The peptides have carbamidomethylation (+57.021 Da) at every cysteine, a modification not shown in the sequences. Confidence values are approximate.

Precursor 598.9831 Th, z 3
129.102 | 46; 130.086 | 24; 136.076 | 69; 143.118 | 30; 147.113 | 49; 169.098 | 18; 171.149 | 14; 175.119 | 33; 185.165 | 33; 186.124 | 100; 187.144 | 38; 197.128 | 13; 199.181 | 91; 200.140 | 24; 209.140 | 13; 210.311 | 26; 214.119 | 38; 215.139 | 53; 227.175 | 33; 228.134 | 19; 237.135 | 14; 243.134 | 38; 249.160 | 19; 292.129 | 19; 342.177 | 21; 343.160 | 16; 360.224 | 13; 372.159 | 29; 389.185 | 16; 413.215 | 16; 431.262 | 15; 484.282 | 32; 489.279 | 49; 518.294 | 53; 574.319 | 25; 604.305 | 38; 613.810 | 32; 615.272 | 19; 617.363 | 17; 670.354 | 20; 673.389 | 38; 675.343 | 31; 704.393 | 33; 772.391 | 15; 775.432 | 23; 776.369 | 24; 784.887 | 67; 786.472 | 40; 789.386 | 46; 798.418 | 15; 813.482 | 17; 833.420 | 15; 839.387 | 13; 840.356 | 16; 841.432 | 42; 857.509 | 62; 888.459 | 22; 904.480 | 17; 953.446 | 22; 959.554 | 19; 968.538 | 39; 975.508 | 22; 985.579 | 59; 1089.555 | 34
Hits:
1. ILNDLHNAEASVSAGGVK (0.99)
Mods: none | Chemical formula: C76H127N23O27 | Theoretical neutral mass: 1793.9272 Da | Mass error: +0.2 ppm | Taxon: Cupriavidus necator | Observed mass: 1793.927 Da | Residues the ladder does not order: N3-D4, G15-V17
Annotation:
* 147.113 = y1
* 360.224 = y4
* 431.262 = y5
* 518.294 = y6
* 617.363 = y7
* 704.393 = y8
* 775.432 = y9
* 904.480 = y10
* 975.508 = y11
* 1089.555 = y12
* 613.810 = y13^2
* 670.354 = y14^2
* 784.887 = y16^2
* 841.432 = y17^2
* 227.175 = b2
* 129.102 = y1-H2O
* 130.086 = y1-NH3
* 776.369 = y16-NH3^2
* 199.181 = a2
* 214.119 = int. GGV
* 343.160 = int. LND

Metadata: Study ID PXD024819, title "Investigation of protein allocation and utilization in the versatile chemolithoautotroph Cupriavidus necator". The sample was sourced from Cupriavidus necator H16. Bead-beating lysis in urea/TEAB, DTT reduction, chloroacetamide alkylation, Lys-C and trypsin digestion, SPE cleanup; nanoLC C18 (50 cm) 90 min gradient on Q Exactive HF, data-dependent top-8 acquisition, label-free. Sample conditions: strain: H16 (DSM 428); genome: GCA_000009285.2; material: whole cells; setting: chemostat steady state; medium: minimal medium, ammonium limitation (fructose carbon source); dilution rate: 0.25 per hour. The proteins had been digested by trypsin. Fragmentation by HCD; spectra measured on Q Exactive HF.